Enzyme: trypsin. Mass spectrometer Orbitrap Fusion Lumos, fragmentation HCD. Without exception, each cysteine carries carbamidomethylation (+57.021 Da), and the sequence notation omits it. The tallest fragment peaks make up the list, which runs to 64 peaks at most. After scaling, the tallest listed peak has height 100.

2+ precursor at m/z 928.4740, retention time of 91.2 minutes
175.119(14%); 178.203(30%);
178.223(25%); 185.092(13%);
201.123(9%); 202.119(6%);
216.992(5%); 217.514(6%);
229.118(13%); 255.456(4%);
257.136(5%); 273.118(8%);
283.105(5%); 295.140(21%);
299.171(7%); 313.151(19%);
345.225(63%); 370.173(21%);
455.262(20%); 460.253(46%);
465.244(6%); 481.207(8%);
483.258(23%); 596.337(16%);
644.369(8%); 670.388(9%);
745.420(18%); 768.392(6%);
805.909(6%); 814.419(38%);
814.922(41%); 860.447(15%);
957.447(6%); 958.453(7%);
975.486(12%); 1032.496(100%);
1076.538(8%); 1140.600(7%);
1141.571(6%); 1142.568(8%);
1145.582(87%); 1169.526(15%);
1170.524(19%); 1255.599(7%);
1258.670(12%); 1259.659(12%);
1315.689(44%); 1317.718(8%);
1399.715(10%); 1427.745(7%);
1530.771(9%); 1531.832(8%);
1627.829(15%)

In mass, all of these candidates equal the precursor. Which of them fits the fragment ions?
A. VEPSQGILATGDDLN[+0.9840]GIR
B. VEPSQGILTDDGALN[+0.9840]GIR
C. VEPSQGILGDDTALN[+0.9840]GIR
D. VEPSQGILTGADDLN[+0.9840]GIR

Choose C, VEPSQGILGDDTALN[+0.9840]GIR.

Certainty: 99%
Peak assignments: 175.12 y1, 345.23 y3, 460.25 y4, 644.37 y6, 745.42 y7, 860.45 y8, 975.49 y9, 1032.50 y10, 1145.58 y11, 1258.67 y12, 1315.69 y13, 1530.77 y15, 1627.83 y16, 814.42 y16^2, 229.12 b2, 958.45 y9-NH3, 805.91 y16-NH3^2, 201.12 a2, 185.09 int. PS, 273.12 int. SQG, 295.14 int. PSQ-H2O, 299.17 int. QGI, 313.15 int. PSQ, 370.17 int. PSQG, 483.26 int. PSQGI, 596.34 int. PSQGIL, 814.92 y16^2 13C